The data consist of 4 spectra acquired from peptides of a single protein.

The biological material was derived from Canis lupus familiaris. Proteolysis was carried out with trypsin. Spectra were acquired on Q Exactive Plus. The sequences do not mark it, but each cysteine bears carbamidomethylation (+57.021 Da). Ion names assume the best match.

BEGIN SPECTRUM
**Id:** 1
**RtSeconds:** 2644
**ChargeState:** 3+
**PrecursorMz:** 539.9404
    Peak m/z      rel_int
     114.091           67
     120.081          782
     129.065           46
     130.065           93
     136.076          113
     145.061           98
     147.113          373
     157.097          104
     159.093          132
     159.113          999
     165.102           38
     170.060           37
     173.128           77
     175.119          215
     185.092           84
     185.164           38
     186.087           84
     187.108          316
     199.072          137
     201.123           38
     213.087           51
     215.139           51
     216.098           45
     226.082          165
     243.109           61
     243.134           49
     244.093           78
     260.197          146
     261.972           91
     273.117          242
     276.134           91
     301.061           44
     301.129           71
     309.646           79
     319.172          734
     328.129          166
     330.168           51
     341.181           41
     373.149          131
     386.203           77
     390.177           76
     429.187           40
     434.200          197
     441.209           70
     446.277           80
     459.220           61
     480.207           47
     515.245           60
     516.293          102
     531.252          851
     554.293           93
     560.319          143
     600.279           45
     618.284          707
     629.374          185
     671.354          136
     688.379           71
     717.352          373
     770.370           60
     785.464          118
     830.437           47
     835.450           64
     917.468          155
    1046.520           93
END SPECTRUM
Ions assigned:
175.12  y1 +R
319.17  y3 +GS
434.20  y4 +D
531.25  y5 +P
618.28  y6 +S
309.65  y6(2+)
717.35  y7 +V
830.44  y8 +L
917.47  y9 +S
1046.52  y10 +E
187.11  b2 +SV
459.22  b5 +SGQ
600.28  y6-H2O
301.13  y6-NH3(2+)
515.25  y10-NH3(2+)
441.21  b5-H2O
554.29  b6-H2O
770.37  b8-H2O
159.11  a2
145.06  internal SG
157.10  internal SP-CO
173.13  internal SL-CO
185.09  internal SP
186.09  internal GQ
201.12  internal SL
213.09  internal PD
215.14  internal IE-CO
243.13  internal IE
273.12  internal SGQ
330.17  internal IES
386.20  internal SGQI
Possible identities:
1) SVSGQIESLVSPDGSR, probability 99%

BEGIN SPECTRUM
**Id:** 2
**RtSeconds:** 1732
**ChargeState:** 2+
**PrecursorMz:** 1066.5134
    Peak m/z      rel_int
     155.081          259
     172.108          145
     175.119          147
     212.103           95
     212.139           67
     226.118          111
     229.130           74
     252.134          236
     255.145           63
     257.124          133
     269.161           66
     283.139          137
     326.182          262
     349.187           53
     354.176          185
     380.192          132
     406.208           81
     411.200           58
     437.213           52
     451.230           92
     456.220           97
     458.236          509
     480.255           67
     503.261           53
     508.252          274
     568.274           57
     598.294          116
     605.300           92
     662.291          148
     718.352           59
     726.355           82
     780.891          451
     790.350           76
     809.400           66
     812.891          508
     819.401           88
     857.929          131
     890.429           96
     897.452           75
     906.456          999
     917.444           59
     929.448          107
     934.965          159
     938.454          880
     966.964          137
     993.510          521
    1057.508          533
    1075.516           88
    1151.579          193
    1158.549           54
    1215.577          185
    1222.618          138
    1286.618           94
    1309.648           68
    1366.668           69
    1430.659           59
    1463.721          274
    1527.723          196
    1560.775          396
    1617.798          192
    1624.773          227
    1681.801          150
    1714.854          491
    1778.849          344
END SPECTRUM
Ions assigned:
175.12  y1 +R
458.24  y4 +PGE
662.29  y6 +GM[Oxidation]
790.35  y7 +Q
1057.51  y10 +PGL
1158.55  y11 +T
1215.58  y12 +G
1286.62  y13 +A
1430.66  y15 +GS
1527.72  y16 +P
1624.77  y17 +P
812.89  y17(2+)
1681.80  y18 +G
1778.85  y19 +P
938.45  y20(2+) +P
966.96  y21(2+) +G
257.12  b4
354.18  b5 +P
451.23  b6 +P
508.25  b7 +G
605.30  b8 +P
917.44  b12
1075.52  b14 +GT
598.29  y6-CH4SO
726.36  y7-CH4SO
993.51  y10-CH4SO
1151.58  y12-CH4SO
1222.62  y13-CH4SO
1309.65  y14-CH4SO
1366.67  y15-CH4SO
1463.72  y16-CH4SO
1560.78  y17-CH4SO
780.89  y17-CH4SO(2+)
1617.80  y18-CH4SO
1714.85  y19-CH4SO
906.46  y20-CH4SO(2+)
929.45  y20-H2O(2+)
934.97  y21-CH4SO(2+)
172.11  a3
229.13  a4
326.18  a5
480.26  a7
155.08  internal GP
226.12  internal AGP
252.13  internal GPP
349.19  internal PPGP
406.21  internal PGPPG
503.26  internal PPGPPG
Possible identities:
1) GAAGPPGPPGSAGTPGLQGM[Oxidation]PGER, probability 99%

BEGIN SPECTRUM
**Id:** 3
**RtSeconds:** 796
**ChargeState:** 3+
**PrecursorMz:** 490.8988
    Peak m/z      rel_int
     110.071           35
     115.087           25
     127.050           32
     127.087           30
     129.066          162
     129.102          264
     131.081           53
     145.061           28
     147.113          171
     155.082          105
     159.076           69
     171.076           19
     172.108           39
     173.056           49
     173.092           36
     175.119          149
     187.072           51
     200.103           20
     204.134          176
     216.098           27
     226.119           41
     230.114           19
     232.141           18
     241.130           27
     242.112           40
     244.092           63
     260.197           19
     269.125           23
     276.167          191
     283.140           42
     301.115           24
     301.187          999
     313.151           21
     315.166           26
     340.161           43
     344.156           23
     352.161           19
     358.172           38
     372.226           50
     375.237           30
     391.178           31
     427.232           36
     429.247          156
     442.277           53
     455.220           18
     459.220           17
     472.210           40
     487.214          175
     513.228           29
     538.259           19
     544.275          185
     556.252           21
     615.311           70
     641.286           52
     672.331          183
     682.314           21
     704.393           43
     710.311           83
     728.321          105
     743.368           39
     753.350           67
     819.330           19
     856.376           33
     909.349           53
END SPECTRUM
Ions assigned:
147.11  y1 +K
204.13  y2 +G
301.19  y3 +P
372.23  y4 +A
429.25  y5 +G
544.28  y6 +D
615.31  y7 +A
672.33  y8 +G
743.37  y9 +A
173.06  b2 +GD
358.17  b4 +KG
487.21  b5 +E
641.29  b7 +PG
728.32  b8 +S
856.38  b10 +AG
129.10  y1-H2O
283.14  b3-H2O
340.16  b4-H2O
171.08  b4-NH3(2+)
710.31  b8-H2O
391.18  b9-H2O(2+)
145.06  a2
459.22  a5
127.09  internal PG-CO
129.07  internal AG
131.08  internal SA-CO
155.08  internal PG
159.08  internal SA
187.07  internal GE
200.10  internal AGA
216.10  internal GSA
226.12  internal GAP
242.11  internal PGS
244.09  internal GAD
301.12  internal GADG
313.15  internal PGSA
315.17  internal KGE
Possible identities:
1) GDKGEPGSAGADGAPGK, probability 99%

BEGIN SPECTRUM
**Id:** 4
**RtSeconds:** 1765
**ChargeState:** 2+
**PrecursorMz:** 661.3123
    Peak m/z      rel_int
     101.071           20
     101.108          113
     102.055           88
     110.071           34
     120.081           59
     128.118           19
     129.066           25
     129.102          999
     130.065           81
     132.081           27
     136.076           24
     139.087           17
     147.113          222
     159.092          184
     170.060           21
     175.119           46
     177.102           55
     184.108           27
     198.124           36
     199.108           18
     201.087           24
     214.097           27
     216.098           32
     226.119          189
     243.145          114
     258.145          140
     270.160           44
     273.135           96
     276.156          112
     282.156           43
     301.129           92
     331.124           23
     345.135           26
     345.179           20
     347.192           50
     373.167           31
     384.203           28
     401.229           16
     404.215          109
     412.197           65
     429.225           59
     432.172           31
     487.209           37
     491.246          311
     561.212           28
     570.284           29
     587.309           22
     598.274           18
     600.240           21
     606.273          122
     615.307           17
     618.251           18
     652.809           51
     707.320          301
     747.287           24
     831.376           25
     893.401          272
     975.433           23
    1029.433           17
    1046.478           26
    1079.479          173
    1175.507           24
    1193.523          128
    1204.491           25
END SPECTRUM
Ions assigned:
147.11  y1 +K
276.16  y2 +E
347.19  y3 +A
404.22  y4 +G
491.25  y5 +S
606.27  y6 +D
707.32  y7 +T
893.40  y8 +W
1079.48  y9 +W
1193.52  y10 +N
243.15  b2 +KN
429.23  b3 +W
615.31  b4 +W
831.38  b6 +TD
975.43  b8 +SG
1046.48  b9 +A
1175.51  b10 +E
129.10  y1-H2O
258.15  y2-H2O
226.12  b2-NH3
412.20  b3-NH3
598.27  b4-NH3
101.11  a1
401.23  a3
587.31  a4
101.07  internal GA-CO
129.07  internal GA
201.09  internal AE
216.10  internal SGA
273.14  internal NW-CO
301.13  internal NW
331.12  internal DSGA
373.17  internal WW
487.21  internal NWW
102.06  Imm-E
159.09  Imm-W
Possible identities:
1) KNWWTDSGAEK, probability 99%

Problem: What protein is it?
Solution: Collagen type III alpha 1 chain (COL3A1, A0A8C0MYN9).

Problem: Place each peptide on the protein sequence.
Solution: GAAGPPGPPGSAGTPGLQGMPGER (708-731), GDKGEPGSAGADGAPGK (741-757), SVSGQIESLVSPDGSR (1239-1254), KNWWTDSGAEK (1312-1322).

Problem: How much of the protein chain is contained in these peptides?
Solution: That is 68 of 1465 residues, so 5%.